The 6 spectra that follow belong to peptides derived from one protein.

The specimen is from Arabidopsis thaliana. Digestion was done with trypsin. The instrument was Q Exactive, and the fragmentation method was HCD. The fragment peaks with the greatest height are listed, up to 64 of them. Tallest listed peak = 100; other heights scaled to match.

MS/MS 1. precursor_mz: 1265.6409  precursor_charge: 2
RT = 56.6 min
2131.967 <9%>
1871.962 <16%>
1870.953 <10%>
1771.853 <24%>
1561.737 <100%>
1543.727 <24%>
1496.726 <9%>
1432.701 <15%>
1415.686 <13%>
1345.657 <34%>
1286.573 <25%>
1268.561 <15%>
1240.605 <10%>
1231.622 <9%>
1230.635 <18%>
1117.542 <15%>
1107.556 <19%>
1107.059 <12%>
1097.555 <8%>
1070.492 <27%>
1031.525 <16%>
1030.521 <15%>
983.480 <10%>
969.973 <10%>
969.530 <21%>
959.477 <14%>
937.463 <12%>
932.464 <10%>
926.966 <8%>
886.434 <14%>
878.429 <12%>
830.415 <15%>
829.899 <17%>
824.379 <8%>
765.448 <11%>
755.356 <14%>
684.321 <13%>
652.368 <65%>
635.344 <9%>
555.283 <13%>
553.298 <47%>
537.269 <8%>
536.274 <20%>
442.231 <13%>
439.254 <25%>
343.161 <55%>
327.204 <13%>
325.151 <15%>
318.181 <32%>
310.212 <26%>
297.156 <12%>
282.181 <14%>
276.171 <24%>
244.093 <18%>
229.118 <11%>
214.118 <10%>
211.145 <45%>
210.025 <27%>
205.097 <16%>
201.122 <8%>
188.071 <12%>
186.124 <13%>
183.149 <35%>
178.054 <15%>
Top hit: FKPLAGTDEASLDSEPLVENVLW
Certainty: very high, 99%
Not ruled out: none
Peak identities: 205.097 is y1 | 318.181 is y2 | 969.530 is y8 | 276.171 is b2 | 959.477 is b9 | 1030.521 is b10 | 1117.542 is b11 | 1230.635 is b12 | 1345.657 is b13 | 1432.701 is b14 | 1561.737 is b15 | 829.899 is b16 2+ | 1771.853 is b17 | 886.434 is b17 2+ | 1870.953 is b18 | 1107.059 is b21 2+ | 1415.686 is b14-NH3 | 1543.727 is b15-H2O | 926.966 is b18-H2O 2+ | 282.181 is PLA internal | 310.212 is PLV internal | 325.151 is VEN-H2O internal | 327.204 is NVL internal | 343.161 is VEN internal | 439.254 is EPLV internal | 442.231 is VENV internal | 553.298 is PLVEN internal | 652.368 is PLVENV internal | 1031.525 is b10 M+1 | 1107.556 is b21 2+ M+1 | 1871.962 is b18 M+1

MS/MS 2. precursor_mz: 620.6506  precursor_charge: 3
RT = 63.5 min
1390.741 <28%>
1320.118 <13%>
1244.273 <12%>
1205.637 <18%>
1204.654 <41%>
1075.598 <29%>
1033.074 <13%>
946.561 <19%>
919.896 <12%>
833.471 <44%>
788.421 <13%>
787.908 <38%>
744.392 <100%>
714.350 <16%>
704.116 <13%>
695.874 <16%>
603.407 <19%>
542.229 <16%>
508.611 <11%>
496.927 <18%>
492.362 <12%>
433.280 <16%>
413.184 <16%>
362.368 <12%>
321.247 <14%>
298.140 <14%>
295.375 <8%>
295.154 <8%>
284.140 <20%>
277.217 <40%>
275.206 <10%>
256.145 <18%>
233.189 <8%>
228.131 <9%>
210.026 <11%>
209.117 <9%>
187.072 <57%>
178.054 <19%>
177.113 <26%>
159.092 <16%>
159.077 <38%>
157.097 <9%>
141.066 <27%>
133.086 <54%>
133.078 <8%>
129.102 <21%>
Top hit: GEVSPWEELSEALSAKK
Certainty: very high, 99%
Not ruled out: none
Peak identities: 275.206 is y2 | 433.280 is y4 | 833.471 is y8 | 946.561 is y9 | 1075.598 is y10 | 1204.654 is y11 | 1390.741 is y12 | 695.874 is y12 2+ | 744.392 is y13 2+ | 787.908 is y14 2+ | 187.072 is b2 | 129.102 is y1-H2O | 159.077 is a2 | 256.145 is PW-CO internal | 284.140 is PW internal | 413.184 is PWE internal | 542.229 is PWEE internal | 159.092 is immonium W

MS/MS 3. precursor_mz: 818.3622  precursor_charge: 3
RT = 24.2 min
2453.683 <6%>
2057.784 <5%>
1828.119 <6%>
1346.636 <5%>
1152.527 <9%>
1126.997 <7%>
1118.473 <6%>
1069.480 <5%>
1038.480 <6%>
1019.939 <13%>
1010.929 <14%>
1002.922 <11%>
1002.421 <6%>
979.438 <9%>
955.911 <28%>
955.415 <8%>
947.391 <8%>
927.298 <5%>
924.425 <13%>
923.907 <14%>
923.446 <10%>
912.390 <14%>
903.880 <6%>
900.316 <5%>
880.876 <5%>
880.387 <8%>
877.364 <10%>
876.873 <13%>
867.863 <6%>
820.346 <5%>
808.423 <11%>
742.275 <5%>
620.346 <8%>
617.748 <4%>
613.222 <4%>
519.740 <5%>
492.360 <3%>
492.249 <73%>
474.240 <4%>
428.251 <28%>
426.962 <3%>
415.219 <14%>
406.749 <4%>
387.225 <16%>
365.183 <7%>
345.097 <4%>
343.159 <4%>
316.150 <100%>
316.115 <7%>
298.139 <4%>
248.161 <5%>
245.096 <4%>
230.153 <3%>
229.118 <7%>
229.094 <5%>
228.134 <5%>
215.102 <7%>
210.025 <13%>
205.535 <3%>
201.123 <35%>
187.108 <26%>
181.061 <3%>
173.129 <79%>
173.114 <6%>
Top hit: SLDVQSANNDEQNN(+0.98)DSTKPM(+15.99)TK
Certainty: high, 95%
Not ruled out: none
Peak identities: 248.161 is y2 | 492.249 is y4 | 620.346 is y5 | 808.423 is y7 | 923.446 is y8 | 1038.480 is y9 | 519.740 is y9 2+ | 1152.527 is y10 | 876.873 is y15 2+ | 912.390 is y16 2+ | 955.911 is y17 2+ | 1019.939 is y18 2+ | 1069.480 is y19 2+ | 1126.997 is y20 2+ | 201.123 is b2 | 316.150 is b3 | 415.219 is b4 | 230.153 is y2-H2O | 428.251 is y4-CH4SO | 474.240 is y4-H2O | 867.863 is y15-H2O 2+ | 880.387 is y16-CH4SO 2+ | 903.880 is y16-NH3 2+ | 923.907 is y17-CH4SO 2+ | 947.391 is y17-NH3 2+ | 1010.929 is y18-H2O 2+ | 1118.473 is y20-NH3 2+ | 298.139 is b3-H2O | 173.129 is a2 | 387.225 is a4 | 187.108 is DV-CO internal | 215.102 is DV internal | 228.134 is VQ internal | 229.094 is NN internal | 229.118 is LD internal | 245.096 is PM(+15.99) internal

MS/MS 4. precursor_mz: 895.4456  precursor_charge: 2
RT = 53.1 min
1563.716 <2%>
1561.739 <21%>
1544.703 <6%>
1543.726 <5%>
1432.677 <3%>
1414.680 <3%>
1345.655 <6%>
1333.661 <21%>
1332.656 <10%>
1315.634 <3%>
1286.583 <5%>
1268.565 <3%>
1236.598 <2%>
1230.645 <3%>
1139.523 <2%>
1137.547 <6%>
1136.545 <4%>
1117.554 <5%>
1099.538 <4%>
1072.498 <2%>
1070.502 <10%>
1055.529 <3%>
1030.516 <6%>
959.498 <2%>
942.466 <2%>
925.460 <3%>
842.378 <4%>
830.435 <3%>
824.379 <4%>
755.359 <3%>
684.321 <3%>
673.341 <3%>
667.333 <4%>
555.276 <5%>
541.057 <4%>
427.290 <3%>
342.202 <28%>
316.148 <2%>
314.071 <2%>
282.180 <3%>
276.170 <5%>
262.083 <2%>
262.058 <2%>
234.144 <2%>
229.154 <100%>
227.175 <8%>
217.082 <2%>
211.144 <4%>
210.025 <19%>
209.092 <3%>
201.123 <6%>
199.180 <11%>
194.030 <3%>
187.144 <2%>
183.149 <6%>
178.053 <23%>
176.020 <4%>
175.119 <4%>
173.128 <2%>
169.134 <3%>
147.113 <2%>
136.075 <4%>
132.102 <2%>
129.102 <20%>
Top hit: FKPLAGTDEASLDSEPL
Certainty: very high, 98%
Not ruled out: none
Peak identities: 132.102 is y1 | 229.154 is y2 | 673.341 is y6 | 276.170 is b2 | 830.435 is b8 | 959.498 is b9 | 1030.516 is b10 | 1117.554 is b11 | 1230.645 is b12 | 1345.655 is b13 | 1432.677 is b14 | 1561.739 is b15 | 211.144 is y2-H2O | 1286.583 is y13-H2O | 942.466 is b9-NH3 | 1099.538 is b11-H2O | 1414.680 is b14-H2O | 1543.726 is b15-H2O | 1544.703 is b15-NH3 | 173.128 is SL-CO internal | 201.123 is SL internal | 217.082 is TD internal | 282.180 is PLA internal | 316.148 is SLD internal | 555.276 is PLAGTD internal

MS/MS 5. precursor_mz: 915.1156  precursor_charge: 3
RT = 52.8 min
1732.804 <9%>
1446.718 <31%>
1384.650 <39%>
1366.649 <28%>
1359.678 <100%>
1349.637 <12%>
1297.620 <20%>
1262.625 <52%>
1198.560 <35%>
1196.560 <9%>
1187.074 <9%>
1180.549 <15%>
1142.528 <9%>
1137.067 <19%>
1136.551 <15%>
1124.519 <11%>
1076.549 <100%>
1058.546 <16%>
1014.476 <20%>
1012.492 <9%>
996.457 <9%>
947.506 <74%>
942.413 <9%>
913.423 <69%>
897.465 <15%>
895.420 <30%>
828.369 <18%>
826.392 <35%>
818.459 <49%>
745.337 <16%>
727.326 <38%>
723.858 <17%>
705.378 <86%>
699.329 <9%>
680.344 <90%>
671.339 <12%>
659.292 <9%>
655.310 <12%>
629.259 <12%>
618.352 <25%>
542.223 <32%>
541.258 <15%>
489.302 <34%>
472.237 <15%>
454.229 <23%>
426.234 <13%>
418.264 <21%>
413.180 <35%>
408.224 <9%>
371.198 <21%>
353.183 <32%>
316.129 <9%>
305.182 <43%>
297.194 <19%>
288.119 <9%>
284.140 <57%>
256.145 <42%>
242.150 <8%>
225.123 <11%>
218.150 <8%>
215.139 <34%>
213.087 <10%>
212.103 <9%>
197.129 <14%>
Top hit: ELQTPAKEN(+0.98)GEVSPWEELSEALSAK
Certainty: very high, 98%
Not ruled out: none
Peak identities: 218.150 is y2 | 305.182 is y3 | 418.264 is y4 | 489.302 is y5 | 618.352 is y6 | 705.378 is y7 | 818.459 is y8 | 947.506 is y9 | 1076.549 is y10 | 1262.625 is y11 | 1359.678 is y12 | 680.344 is y12 2+ | 1446.718 is y13 | 723.858 is y13 2+ | 1136.551 is y21 2+ | 1187.074 is y22 2+ | 472.237 is b4 | 897.465 is b8 | 1012.492 is b9 | 1198.560 is b11 | 1297.620 is b12 | 1384.650 is b13 | 1058.546 is y10-H2O | 671.339 is y12-H2O 2+ | 225.123 is b2-H2O | 353.183 is b3-H2O | 454.229 is b4-H2O | 1180.549 is b11-H2O | 1366.649 is b13-H2O | 215.139 is a2 | 242.150 is LQ internal | 256.145 is PW-CO internal | 284.140 is PW internal | 288.119 is SEA internal | 297.194 is PAK internal | 316.129 is WE internal | 413.180 is PWE internal | 426.234 is PAKE internal | 541.258 is PAKEN(+0.98) internal | 542.223 is PWEE internal | 655.310 is PWEEL internal

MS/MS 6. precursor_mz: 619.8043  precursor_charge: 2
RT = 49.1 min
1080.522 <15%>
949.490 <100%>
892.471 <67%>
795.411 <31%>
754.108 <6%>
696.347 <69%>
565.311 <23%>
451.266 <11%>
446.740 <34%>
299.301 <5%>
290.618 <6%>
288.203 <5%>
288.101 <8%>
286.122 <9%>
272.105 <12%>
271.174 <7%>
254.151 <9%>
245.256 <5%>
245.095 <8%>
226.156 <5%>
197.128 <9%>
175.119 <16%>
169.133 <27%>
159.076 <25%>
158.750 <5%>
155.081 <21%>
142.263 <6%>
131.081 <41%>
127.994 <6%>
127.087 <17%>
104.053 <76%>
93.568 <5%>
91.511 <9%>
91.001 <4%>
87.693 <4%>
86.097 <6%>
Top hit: SAMGPVMNYLR
Certainty: very high, 99%
Not ruled out: none
Peak identities: 175.119 is y1 | 288.203 is y2 | 451.266 is y3 | 565.311 is y4 | 696.347 is y5 | 795.411 is y6 | 892.471 is y7 | 446.740 is y7 2+ | 949.490 is y8 | 1080.522 is y9 | 159.076 is b2 | 271.174 is y2-NH3 | 272.105 is b3-H2O | 131.081 is a2 | 127.087 is GP-CO internal | 155.081 is GP internal | 169.133 is PV-CO internal | 197.128 is PV internal | 254.151 is GPV internal | 286.122 is MGP internal | 86.097 is immonium L/I | 104.053 is immonium M

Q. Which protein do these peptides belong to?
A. Coilin (COIL, Q8RWK8).

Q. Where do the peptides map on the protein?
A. SLDVQSANNDEQNNDSTKPMTK (209-230), FKPLAGTDEASLDSEPL (340-356), FKPLAGTDEASLDSEPLVENVLW (340-362), ELQTPAKENGEVSPWEELSEALSAK (539-563), GEVSPWEELSEALSAKK (548-564), SAMGPVMNYLR (593-603).

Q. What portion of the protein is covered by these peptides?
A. covered=82; length=608 residues; coverage=13%